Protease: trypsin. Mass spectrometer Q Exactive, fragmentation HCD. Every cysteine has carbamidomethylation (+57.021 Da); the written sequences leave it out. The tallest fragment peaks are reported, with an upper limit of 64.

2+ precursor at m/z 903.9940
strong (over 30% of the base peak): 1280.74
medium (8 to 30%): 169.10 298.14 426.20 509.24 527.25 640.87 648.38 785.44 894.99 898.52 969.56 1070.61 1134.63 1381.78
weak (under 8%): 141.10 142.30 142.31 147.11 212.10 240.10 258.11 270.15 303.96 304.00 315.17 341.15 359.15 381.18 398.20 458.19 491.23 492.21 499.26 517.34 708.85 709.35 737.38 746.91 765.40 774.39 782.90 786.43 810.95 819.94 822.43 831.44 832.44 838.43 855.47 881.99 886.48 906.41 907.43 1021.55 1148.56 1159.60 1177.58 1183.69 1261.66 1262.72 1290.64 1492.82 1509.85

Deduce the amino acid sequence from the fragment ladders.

Taking the precursor at m/z 903.9940 with its charge of 2+, we get a neutral mass of 1805.973 Da.

We read the y series from the C-terminus, starting from water plus a proton (19.018):
y1 147.11: +128.09 = K
y ion 517.34: +370.23 = residues left unassigned
y ion 648.38: +131.04 = M
y ion 785.44: +137.06 = H
y ion 898.52: +113.08 = L/I
y ion 969.56: +71.04 = A
y ion 1070.61: +101.05 = T
y ion 1183.69: +113.08 = L/I
y ion 1280.74: +97.05 = P
y ion 1381.78: +101.04 = T
y ion 1509.85: +128.07 = Q
End of the y ladder to MH+: 297.13 = residues left unassigned

Starting from a proton (1.007), the b series reads from the N-terminus:
b2 169.10: +168.09 = a gap that fits A + P (order open)
b3 298.14: +129.04 = E
b4 426.20: +128.06 = Q
b5 527.25: +101.05 = T
b7 737.38: +210.13 = a gap that fits L/I + P (order open)
b8 838.43: +101.05 = T
b ion 1159.60: +321.17 = residues left unassigned
b ion 1290.64: +131.04 = M

Result: [168.09]EQTPLTALHM[370.23]K, incomplete where a mass is shown. L = Leu or Ile.

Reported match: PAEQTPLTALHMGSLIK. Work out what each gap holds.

168.09 Da is PA, whose residues add up to 168.090.
370.23 Da is GSLI, whose residues add up to 370.222.
The whole peptide comes to 1805.971 Da, against 1805.973 measured.

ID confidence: high
What each peak is:
- 141.10: a2
- 147.11: y1
- 169.10: b2
- 240.10: EQ-18 internal
- 258.11: EQ internal
- 270.15: a3
- 298.14: b3
- 341.15: EQT-18 internal
- 359.15: EQT internal
- 398.20: a4
- 426.20: b4
- 509.24: b5-18
- 517.34: y5
- 527.25: b5
- 640.87: y12^2+
- 648.38: y6
- 708.85: b14-18^2+
- 709.35: b14-17^2+
- 737.38: b7
- 746.91: y14-17^2+
- 765.40: b15-18^2+
- 774.39: b15^2+
- 785.44: y7
- 810.95: y15-18^2+
- 819.94: y15^2+
- 822.43: b16-17^2+
- 838.43: b8
- 855.47: y16^2+
- 894.99: parent-18^2+
- 898.52: y8
- 969.56: y9
- 1070.61: y10
- 1159.60: b11
- 1183.69: y11
- 1262.72: y12-18
- 1280.74: y12
- 1290.64: b12
- 1381.78: y13
- 1492.82: y14-17
- 1509.85: y14